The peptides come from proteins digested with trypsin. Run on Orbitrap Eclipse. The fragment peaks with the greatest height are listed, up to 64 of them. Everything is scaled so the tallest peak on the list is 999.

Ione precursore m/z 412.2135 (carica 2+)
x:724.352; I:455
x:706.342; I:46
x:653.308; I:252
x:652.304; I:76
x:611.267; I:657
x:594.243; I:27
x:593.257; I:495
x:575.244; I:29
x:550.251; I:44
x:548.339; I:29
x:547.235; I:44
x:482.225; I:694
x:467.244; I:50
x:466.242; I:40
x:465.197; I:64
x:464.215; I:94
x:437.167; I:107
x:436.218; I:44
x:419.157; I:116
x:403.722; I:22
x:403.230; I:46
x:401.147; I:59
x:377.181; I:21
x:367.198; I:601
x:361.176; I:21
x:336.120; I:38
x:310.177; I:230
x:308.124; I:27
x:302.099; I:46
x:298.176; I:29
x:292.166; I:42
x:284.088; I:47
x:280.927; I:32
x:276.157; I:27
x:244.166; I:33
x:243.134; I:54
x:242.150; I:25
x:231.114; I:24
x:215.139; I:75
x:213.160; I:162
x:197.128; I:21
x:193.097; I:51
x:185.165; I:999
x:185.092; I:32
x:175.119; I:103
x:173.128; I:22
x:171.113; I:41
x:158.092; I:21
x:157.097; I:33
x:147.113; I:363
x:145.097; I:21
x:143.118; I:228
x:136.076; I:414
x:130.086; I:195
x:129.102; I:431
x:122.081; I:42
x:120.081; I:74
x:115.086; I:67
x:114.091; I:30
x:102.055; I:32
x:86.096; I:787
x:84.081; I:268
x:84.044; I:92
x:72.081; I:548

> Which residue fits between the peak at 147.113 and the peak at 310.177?
Taking the difference yields 163.064, in agreement with tyrosine (Y), residue mass 163.063.

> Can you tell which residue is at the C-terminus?
K, lysine.

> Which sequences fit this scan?
VLEN(deam)GYK
Estimated confidence: firm

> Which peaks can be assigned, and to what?
72.081 -> Imm-V, 84.044 -> Imm-E-H2O, 84.081 -> Imm-K-NH3, 86.096 -> Imm-L/I, 102.055 -> Imm-E, 129.102 -> y1-H2O, 130.086 -> y1-NH3, 136.076 -> Imm-Y, 147.113 -> y1, 185.165 -> a2, 213.160 -> b2, 215.139 -> int(LE-CO), 243.134 -> int(LE), 284.088 -> int(EN(deam)G-H2O), 292.166 -> y2-H2O, 302.099 -> int(EN(deam)G), 310.177 -> y2, 336.120 -> int(N(deam)GY), 367.198 -> y3, 464.215 -> y4-H2O, 465.197 -> y4-NH3, 482.225 -> y4, 593.257 -> y5-H2O, 594.243 -> y5-NH3, 611.267 -> y5, 706.342 -> y6-H2O, 724.352 -> y6

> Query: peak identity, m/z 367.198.
The ion y3 gives the peak at m/z 367.198; it corresponds to the last 3 residues (GYK), charge 1+.